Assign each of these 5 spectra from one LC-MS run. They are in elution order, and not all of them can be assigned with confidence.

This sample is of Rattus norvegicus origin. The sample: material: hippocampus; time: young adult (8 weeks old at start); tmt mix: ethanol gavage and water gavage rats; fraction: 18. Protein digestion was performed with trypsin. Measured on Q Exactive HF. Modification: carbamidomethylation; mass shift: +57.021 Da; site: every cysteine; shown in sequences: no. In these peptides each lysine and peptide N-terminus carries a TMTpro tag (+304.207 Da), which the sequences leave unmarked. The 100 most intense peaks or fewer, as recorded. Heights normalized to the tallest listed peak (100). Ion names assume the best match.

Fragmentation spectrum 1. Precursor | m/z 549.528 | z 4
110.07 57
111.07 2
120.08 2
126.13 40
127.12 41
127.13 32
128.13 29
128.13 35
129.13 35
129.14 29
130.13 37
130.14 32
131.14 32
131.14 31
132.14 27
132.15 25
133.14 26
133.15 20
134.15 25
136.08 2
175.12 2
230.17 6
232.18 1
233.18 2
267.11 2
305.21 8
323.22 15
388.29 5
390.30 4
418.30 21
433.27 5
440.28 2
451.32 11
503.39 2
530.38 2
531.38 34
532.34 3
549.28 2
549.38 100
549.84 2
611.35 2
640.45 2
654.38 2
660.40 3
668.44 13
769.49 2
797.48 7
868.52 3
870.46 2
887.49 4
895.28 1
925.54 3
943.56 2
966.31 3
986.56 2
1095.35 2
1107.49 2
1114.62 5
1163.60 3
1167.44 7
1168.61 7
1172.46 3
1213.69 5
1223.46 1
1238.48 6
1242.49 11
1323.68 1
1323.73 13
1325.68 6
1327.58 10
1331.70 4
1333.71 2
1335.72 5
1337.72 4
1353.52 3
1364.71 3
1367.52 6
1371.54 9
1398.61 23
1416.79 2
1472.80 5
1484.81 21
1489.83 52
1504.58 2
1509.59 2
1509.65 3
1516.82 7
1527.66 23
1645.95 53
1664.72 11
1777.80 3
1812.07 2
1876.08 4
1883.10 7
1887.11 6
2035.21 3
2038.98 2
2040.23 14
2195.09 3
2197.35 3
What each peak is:
- imm. H, 110.07
- imm. H iso1, 111.07
- reporter, 126.13
- reporter, 127.12
- reporter, 127.13
- reporter, 128.13
- reporter, 128.13
- reporter, 129.13
- reporter, 129.14
- reporter, 130.13
- reporter, 130.14
- reporter, 131.14
- reporter, 131.14
- reporter, 132.14
- reporter, 132.15
- reporter, 133.14
- reporter, 133.15
- reporter, 134.15
- imm. Y, 136.08
- tag ion, 305.21
- a1, 390.30
- b1, 418.30
- y1, 451.32
- a2, 503.39
- b2, 531.38
- y2, 611.35
- a3, 640.45
- b3, 668.44
- a4, 769.49
- b4, 797.48
- b5, 868.52
- b6, 925.54
- y6, 1107.49
- y8, 1327.58
- y9, 1398.61
- y10-H2O, 1509.65
- y10, 1527.66
- y11, 1664.72
- y12, 1777.80
- precursor, 2195.09
Call: IIHEAGYSEEECK + a sodium ion in place of a proton (+21.982 Da) (site open)
Probability correct: 0.90
Competing matches: -

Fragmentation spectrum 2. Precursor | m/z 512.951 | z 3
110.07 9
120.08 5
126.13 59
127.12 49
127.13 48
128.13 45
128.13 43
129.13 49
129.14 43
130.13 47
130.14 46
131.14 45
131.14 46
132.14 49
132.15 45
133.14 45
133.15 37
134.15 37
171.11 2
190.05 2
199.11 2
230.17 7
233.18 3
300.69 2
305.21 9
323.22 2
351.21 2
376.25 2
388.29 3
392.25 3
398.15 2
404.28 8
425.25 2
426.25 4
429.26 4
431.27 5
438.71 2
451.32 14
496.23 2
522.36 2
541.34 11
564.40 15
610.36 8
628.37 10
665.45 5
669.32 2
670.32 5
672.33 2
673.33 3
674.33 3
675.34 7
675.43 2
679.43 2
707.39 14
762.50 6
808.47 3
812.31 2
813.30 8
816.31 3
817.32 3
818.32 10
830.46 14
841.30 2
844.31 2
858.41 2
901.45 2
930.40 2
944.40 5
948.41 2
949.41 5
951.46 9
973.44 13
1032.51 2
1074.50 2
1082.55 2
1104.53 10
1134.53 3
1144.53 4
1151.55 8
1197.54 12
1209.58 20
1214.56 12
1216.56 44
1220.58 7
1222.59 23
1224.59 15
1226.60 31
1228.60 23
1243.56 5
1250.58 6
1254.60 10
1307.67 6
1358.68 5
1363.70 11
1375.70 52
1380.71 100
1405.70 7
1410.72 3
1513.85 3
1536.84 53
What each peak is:
- reporter, 126.13
- reporter, 127.12
- reporter, 127.13
- reporter, 128.13
- reporter, 128.13
- reporter, 129.13
- reporter, 129.14
- reporter, 130.13
- reporter, 130.14
- reporter, 131.14
- reporter, 131.14
- reporter, 132.14
- reporter, 132.15
- reporter, 133.14
- reporter, 133.15
- reporter, 134.15
- tag ion, 305.21
- b1, 392.25
- y1, 451.32
- y2, 564.40
- y3, 679.43
- b4, 707.39
- y4, 830.46
- b5, 858.41
- b6, 973.44
- y6, 1032.51
- precursor, 1536.84
Call: SLSDEDLK plus a sodium ion in place of a proton (+21.982 Da), site not determined
Probability correct: 0.40
Competing matches: -

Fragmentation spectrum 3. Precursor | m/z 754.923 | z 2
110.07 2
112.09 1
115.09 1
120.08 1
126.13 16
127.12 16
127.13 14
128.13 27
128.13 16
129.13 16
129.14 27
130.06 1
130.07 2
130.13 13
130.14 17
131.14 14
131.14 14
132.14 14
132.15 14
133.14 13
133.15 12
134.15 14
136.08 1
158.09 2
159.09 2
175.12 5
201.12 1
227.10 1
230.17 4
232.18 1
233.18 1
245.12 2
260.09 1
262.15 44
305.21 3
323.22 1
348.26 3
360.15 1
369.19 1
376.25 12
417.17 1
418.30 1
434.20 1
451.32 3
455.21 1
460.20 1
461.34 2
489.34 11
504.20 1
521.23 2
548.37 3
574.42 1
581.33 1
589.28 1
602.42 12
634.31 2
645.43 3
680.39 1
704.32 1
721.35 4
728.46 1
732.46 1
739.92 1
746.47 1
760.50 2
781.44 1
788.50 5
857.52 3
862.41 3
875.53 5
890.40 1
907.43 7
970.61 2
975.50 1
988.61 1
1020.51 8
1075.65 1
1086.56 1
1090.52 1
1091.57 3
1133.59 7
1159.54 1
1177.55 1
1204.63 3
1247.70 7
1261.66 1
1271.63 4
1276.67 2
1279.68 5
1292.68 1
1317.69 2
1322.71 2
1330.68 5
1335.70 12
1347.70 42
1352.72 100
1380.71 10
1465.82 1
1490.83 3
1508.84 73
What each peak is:
- imm. R-NH3, 112.09
- reporter, 126.13
- reporter, 127.12
- reporter, 127.13
- reporter, 128.13
- reporter, 128.13
- reporter, 129.13
- reporter, 129.14
- reporter, 130.13
- reporter, 130.14
- reporter, 131.14
- reporter, 131.14
- reporter, 132.14
- reporter, 132.15
- reporter, 133.14
- reporter, 133.15
- reporter, 134.15
- y1-NH3, 158.09
- imm. W, 159.09
- y1, 175.12
- y2-NH3, 245.12
- internal-SGD, 260.09
- y2, 262.15
- tag ion, 305.21
- a1, 348.26
- y3-NH3, 360.15
- b1, 376.25
- y4-NH3, 417.17
- y4, 434.20
- a2, 461.34
- b2, 489.34
- y5-NH3, 504.20
- y5, 521.23
- a3, 574.42
- b3, 602.42
- y6, 634.31
- y7-NH3, 704.32
- y7, 721.35
- a4, 760.50
- b4, 788.50
- b5-H2O, 857.52
- b5, 875.53
- y8-NH3, 890.40
- y8, 907.43
- b6-H2O, 970.61
- b6, 988.61
- y9, 1020.51
- b7, 1075.65
- y10, 1133.59
- b9, 1247.70
- precursor, 1508.84
Call: AILWSLSGDSR
Probability correct: 0.99
Competing matches: -

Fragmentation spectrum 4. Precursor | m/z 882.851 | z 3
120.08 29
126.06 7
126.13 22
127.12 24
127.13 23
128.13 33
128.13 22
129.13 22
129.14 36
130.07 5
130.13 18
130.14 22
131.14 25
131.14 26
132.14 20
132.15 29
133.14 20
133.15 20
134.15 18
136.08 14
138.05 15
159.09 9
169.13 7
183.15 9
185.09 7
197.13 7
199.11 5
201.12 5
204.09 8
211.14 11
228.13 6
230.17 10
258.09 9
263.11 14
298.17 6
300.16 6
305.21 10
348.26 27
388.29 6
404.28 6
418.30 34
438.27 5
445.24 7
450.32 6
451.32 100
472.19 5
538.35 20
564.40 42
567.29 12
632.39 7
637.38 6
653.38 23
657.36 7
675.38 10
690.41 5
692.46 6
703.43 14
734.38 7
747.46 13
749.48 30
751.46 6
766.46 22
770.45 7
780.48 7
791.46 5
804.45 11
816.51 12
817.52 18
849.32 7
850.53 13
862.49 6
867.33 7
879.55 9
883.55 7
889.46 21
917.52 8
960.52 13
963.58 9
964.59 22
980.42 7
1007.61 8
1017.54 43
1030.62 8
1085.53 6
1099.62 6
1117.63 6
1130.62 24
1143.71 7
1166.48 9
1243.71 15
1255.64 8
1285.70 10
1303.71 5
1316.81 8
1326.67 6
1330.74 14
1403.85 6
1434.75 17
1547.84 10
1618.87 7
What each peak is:
- reporter, 126.13
- reporter, 127.12
- reporter, 127.13
- reporter, 128.13
- reporter, 128.13
- reporter, 129.13
- reporter, 129.14
- reporter, 130.13
- reporter, 130.14
- reporter, 131.14
- reporter, 131.14
- reporter, 132.14
- reporter, 132.15
- reporter, 133.14
- reporter, 133.15
- reporter, 134.15
- internal-ISP, 298.17
- tag ion, 305.21
- b1, 418.30
- internal-PLVQ, 438.27
- y1, 451.32
- internal-PCVD, 472.19
- y2, 538.35
- y3, 653.38
- b3, 675.38
- y4, 766.46
- y5, 879.55
- b6, 960.52
- y6, 1007.61
- b7, 1017.54
- b8, 1130.62
- b9, 1243.71
- y9, 1316.81
- b10, 1330.74
- y10, 1403.85
Call: IPCVDAGLISPLVQLLN(deam)SK
Probability correct: 0.99
Competing matches: -

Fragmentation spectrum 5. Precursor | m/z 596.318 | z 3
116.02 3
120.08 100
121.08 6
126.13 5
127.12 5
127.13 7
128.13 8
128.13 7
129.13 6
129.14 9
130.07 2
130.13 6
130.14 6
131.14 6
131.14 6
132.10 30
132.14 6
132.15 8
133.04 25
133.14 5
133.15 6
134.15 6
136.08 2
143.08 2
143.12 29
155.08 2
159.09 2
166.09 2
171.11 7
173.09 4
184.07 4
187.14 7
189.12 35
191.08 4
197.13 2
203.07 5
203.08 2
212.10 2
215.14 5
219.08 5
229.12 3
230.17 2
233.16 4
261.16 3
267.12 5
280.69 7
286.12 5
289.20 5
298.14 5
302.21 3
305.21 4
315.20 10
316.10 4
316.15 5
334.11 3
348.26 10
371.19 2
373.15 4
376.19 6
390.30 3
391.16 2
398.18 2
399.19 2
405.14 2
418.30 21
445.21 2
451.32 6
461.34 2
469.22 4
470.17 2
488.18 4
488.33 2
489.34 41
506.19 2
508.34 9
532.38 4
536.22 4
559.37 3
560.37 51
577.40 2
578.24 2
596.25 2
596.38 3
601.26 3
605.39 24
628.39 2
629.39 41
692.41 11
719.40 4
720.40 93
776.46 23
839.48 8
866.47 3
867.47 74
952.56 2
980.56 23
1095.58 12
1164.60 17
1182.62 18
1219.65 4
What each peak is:
- imm. F, 120.08
- imm. F iso1, 121.08
- reporter, 126.13
- reporter, 127.12
- reporter, 127.13
- reporter, 128.13
- reporter, 128.13
- reporter, 129.13
- reporter, 129.14
- reporter, 130.13
- reporter, 130.14
- reporter, 131.14
- reporter, 131.14
- reporter, 132.14
- reporter, 132.15
- imm. C(cam), 133.04
- reporter, 133.14
- reporter, 133.15
- reporter, 134.15
- internal-AA, 143.08
- internal-AT-H2O, 155.08
- y2-H2O, 171.11
- internal-AT, 173.09
- internal-TL-CO, 187.14
- y2, 189.12
- internal-SM-CO, 191.08
- internal-TL-H2O, 197.13
- internal-DS, 203.07
- internal-MA, 203.08
- internal-TL, 215.14
- internal-SM, 219.08
- internal-LD, 229.12
- internal-FL-CO, 233.16
- internal-FL, 261.16
- internal-LDS-H2O, 298.14
- y3, 302.21
- tag ion, 305.21
- internal-DSM-H2O, 316.10
- internal-LDS, 316.15
- internal-DSM, 334.11
- internal-FLD, 376.19
- a1, 390.30
- internal-SMAT, 391.16
- internal-DSMA, 405.14
- b1, 418.30
- a2, 461.34
- b2, 489.34
- a3, 532.38
- internal-CFLD, 536.22
- b3, 560.37
- a4, 692.41
- b4, 720.40
- a5, 839.48
- b5, 867.47
- a6, 952.56
- b6, 980.56
- b7, 1095.58
- b8-H2O, 1164.60
- b8, 1182.62
Call: LAACFLDSMATLGL
Probability correct: 0.99
Competing matches: -